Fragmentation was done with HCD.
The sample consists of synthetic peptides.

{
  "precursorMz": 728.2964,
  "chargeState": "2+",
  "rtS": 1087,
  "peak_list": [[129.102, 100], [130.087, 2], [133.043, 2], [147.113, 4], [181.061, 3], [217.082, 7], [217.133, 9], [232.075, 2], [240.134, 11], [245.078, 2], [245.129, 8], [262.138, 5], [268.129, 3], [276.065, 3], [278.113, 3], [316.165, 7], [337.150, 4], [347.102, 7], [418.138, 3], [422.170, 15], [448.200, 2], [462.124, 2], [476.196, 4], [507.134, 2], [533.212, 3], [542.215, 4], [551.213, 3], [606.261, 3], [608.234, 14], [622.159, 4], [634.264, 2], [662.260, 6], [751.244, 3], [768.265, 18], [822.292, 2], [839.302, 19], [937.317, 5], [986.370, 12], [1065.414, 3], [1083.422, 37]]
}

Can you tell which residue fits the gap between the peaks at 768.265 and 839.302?
A difference of 71.037 is observed; it matches alanine (A), residue mass 71.037.

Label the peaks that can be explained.
  129.102 y1-H2O
  1083.422 y9
  839.302 y7
  768.265 y6
  422.170 y3
  608.234 y5
  986.370 y8
  217.133 internal PF-CO
  245.129 internal PF
  347.102 internal C[Carbamidomethyl]GE
  316.165 internal PFA
  217.082 a2
  662.260 internal PFAC[Carbamidomethyl]GE
  262.138 y2
  476.196 internal PFAC[Carbamidomethyl]
  147.113 y1
  542.215 y9++
  551.213 y4
  276.065 internal C[Carbamidomethyl]D
  1065.414 y9-H2O
  418.138 internal AC[Carbamidomethyl]GE
  751.244 y6-NH3
  606.261 y10++
  130.087 y1-NH3
  232.075 internal AC[Carbamidomethyl]
  133.043 imm C(cam)
  245.078 b2
  507.134 internal C[Carbamidomethyl]GEC[Carbamidomethyl]

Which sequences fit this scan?
DEKPFAC[Carbamidomethyl]GEC[Carbamidomethyl]DK (0.99)

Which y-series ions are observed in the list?
y1, y2, y3, y4, y5, y6, y7, y8, y9 and y10.

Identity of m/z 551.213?
m/z 551.213 is y4: the last 4 residues (ECDK), charge 1+.